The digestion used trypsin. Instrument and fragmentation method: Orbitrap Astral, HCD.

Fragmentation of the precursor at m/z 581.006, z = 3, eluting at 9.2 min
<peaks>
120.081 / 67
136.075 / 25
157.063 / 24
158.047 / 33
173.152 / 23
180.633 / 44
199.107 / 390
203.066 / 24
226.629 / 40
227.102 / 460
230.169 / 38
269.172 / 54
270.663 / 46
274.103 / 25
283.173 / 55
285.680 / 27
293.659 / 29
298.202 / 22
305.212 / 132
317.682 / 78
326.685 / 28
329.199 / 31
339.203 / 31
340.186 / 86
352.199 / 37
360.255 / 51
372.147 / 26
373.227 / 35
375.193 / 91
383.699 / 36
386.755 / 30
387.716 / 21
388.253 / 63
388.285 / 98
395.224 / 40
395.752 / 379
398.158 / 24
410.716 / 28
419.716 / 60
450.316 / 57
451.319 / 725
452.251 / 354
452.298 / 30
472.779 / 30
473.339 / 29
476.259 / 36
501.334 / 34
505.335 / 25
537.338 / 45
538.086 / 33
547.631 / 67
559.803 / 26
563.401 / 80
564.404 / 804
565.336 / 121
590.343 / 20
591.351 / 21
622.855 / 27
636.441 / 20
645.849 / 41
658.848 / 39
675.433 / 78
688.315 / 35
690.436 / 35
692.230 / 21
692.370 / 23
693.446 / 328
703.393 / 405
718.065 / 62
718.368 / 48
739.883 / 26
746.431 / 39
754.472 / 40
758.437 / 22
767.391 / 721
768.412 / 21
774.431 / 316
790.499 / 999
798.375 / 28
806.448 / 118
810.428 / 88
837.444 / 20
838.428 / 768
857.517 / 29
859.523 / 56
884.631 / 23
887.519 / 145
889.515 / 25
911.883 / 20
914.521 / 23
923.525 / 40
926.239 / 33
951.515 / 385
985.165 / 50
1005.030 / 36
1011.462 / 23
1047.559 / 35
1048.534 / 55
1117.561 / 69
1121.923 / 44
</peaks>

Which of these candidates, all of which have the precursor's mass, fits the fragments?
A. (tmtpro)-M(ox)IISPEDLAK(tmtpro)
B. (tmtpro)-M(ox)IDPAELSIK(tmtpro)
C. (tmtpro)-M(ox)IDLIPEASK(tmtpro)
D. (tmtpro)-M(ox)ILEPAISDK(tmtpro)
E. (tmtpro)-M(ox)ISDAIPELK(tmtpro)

Option E, (tmtpro)-M(ox)ISDAIPELK(tmtpro). The number of matched b and y ions is 3 for A, 4 for B, 3 for C, 3 for D and 11 for E.

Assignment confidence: near certain, 99%
Assigned peaks: 790.499 is y4, 564.404 is y2, 838.428 is b5, 451.319 is y1, 767.391 is b4, 227.102 is PE internal, 703.393 is b4-CH4SO, 199.107 is PE-CO internal, 951.515 is b6, 395.752 is y4++, 452.251 is b1, 693.446 is y3, 774.431 is b5-CH4SO, 887.519 is b6-CH4SO, 305.212 is whole tag, 565.336 is b2, 340.186 is IPE internal, 675.433 is y3-H2O, 537.338 is a2, 923.525 is a6, 501.334 is b2-CH4SO, 452.298 is y5++, 274.103 is SDA internal, 203.066 is SD internal